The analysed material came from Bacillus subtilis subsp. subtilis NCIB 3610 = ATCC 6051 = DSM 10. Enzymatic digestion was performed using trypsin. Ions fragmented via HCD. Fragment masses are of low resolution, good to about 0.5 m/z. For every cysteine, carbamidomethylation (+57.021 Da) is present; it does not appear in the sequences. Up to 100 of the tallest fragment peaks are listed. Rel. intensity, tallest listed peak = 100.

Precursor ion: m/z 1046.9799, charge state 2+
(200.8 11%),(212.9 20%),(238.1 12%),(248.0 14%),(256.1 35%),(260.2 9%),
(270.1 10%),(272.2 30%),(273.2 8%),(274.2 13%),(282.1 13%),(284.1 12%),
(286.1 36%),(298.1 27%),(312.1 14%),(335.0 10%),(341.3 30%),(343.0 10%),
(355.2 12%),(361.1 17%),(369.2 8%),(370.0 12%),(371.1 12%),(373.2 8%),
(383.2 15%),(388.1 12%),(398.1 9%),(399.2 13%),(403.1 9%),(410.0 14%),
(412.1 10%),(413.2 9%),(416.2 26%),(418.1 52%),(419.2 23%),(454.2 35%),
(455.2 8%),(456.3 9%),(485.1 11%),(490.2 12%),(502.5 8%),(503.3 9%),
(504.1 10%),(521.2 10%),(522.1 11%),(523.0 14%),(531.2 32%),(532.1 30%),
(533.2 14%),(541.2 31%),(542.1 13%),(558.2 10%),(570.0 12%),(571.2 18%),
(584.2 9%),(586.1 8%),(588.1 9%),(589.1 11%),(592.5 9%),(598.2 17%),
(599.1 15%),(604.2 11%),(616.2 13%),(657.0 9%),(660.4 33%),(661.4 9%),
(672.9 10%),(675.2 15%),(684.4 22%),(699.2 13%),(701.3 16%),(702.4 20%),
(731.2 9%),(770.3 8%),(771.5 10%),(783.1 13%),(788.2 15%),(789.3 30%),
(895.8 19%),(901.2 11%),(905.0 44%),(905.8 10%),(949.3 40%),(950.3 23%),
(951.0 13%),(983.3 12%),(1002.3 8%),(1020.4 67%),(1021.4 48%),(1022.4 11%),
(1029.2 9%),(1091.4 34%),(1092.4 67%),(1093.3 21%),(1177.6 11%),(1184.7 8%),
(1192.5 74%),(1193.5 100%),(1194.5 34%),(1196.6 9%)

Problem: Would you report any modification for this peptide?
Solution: No.

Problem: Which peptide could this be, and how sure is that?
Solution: IGDPASCSLTAACEELGWR
Match confidence: confident, 99%

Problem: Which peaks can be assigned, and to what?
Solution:
y2: 361.1
y3: 418.1
y4: 531.2
y5: 660.4
y6: 789.3
y7: 949.3
y8: 1020.4
y9: 1091.4
y10: 1192.5
b3: 286.1
b4: 383.2
b5: 454.2
b6: 541.2
b7: 701.3
b8: 788.2
b8-H2O: 770.3
a4: 355.2
b5 isotope: 455.2
b6 isotope: 542.1
y5 isotope: 661.4
y7 isotope: 950.3
y8 isotope: 1021.4